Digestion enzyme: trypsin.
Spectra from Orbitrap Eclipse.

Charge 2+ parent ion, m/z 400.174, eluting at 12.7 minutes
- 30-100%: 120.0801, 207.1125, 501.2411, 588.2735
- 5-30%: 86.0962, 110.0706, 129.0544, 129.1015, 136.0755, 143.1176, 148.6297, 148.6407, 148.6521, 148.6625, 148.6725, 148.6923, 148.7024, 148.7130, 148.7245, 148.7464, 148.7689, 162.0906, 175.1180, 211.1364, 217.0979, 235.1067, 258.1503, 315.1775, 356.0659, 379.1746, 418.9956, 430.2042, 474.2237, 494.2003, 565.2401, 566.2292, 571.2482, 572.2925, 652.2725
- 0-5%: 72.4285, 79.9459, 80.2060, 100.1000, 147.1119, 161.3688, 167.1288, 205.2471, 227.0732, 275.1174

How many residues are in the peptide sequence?
7 amino acid residues.

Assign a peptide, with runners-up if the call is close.
- FSADGM[Oxidation]R: 0.99

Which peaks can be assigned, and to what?
y1 at 175.1180, y3 at 379.1746, y4 at 494.2003, y5 at 565.2401, y6 at 652.2725, b2 at 235.1067, y3-CH4SO at 315.1775, y4-CH4SO at 430.2042, y5-CH4SO at 501.2411, y6-CH4SO at 588.2735, b2-H2O at 217.0979, a2 at 207.1125, imm F at 120.0801

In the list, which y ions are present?
y1, y3, y4, y5 and y6.

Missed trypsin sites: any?
No missed sites.